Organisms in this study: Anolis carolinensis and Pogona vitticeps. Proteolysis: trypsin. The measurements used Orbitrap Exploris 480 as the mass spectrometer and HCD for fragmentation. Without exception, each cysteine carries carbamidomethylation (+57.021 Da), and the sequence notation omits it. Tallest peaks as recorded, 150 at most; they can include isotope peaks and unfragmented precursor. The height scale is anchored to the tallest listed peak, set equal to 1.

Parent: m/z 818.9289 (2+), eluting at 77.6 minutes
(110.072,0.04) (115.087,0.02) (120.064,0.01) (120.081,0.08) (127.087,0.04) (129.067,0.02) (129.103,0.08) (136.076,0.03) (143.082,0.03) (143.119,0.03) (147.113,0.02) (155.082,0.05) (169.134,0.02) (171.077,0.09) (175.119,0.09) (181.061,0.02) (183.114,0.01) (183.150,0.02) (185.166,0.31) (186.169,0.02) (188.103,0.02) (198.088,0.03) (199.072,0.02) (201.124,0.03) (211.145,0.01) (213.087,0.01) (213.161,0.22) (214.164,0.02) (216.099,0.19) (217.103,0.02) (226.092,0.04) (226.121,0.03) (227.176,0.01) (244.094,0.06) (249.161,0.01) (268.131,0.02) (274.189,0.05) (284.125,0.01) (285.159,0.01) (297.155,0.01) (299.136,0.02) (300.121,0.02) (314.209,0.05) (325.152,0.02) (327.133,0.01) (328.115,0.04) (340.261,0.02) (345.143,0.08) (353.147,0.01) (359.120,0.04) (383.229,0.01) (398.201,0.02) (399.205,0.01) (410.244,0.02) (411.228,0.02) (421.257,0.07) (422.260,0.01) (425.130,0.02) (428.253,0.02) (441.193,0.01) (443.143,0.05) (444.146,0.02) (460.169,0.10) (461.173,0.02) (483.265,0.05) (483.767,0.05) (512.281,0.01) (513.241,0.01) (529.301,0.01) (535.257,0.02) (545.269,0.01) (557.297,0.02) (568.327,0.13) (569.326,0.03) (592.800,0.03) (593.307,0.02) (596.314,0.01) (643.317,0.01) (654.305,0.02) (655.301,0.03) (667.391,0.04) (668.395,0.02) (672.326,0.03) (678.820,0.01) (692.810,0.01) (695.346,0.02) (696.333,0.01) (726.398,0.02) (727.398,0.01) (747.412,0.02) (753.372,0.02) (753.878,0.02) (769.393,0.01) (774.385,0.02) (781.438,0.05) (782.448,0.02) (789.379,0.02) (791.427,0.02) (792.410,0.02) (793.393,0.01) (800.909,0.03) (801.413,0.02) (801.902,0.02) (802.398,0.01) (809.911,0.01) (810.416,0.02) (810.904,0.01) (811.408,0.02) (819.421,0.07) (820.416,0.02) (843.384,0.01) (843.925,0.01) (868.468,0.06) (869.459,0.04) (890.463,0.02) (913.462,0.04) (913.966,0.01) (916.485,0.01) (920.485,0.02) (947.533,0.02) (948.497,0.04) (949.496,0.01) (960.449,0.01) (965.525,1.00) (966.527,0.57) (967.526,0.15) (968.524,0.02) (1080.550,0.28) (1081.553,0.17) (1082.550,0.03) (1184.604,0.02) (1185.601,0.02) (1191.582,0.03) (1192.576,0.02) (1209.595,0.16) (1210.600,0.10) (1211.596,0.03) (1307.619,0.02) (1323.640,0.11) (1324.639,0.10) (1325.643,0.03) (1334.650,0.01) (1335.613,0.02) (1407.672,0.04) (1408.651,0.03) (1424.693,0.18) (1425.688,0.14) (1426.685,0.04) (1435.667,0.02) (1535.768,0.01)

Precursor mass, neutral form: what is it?
That works out to 1635.843 Da: (m/z − 1.00728) × 2.

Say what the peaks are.
175.119 y1 +R; 274.189 y2 +V; 421.257 y3 +F; 568.327 y4 +F; 667.391 y5 +V; 781.438 y6 +N; 868.468 y7 +S; 965.525 y8 +P; 483.265 y8²⁺; 1080.550 y9 +D; 1209.595 y10 +E; 1323.640 y11 +N; 1424.693 y12 +T; 213.161 b2 +LV; 314.209 b3 +T; 428.253 b4 +N; 557.297 b5 +E; 672.326 b6 +D; 948.497 y8-NH3; 1191.582 y10-H2O; 1407.672 y12-NH3; 753.372 y13-H2O²⁺; 410.244 b4-H2O; 411.228 b4-NH3; 654.305 b6-H2O; 655.301 b6-NH3; 185.166 a2; 529.301 a5; 809.911 p-H2O²⁺; 810.416 p-NH3²⁺; 183.114 internal VT-H2O; 188.103 internal TN-CO; 198.088 internal TN-H2O; 201.124 internal VT; 213.087 internal DP; 216.099 internal TN; 244.094 internal NE; 299.136 internal PSN; 300.121 internal DPS; 327.133 internal TNE-H2O; 345.143 internal TNE; 359.120 internal NED; 460.169 internal TNED; 120.081 imm F; 186.169 a2 13C; 214.164 b2 13C; 217.103 internal TN 13C; 422.260 y3 13C; 461.173 internal TNED 13C; 483.767 y8²⁺ 13C; 569.326 y4 13C; 668.395 y5 13C; 753.878 y13-H2O²⁺ 13C; 782.448 y6 13C; 949.496 y8-NH3 13C; 966.527 y8 13C; 967.526 y8 13C2; 968.524 y8 13C3; 1081.553 y9 13C; 1082.550 y9 13C2; 1192.576 y10-H2O 13C; 1210.600 y10 13C; 1211.596 y10 13C2; 1324.639 y11 13C; 1325.643 y11 13C2; 1425.688 y12 13C; 1426.685 y12 13C2

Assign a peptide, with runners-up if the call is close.
LVTNEDPSNVFFVR
Confidence in the match: 99%

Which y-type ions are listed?
y1, y2, y3, y4, y5, y6, y7, y8, y9, y10, y11 and y12.

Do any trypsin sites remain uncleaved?
There are none.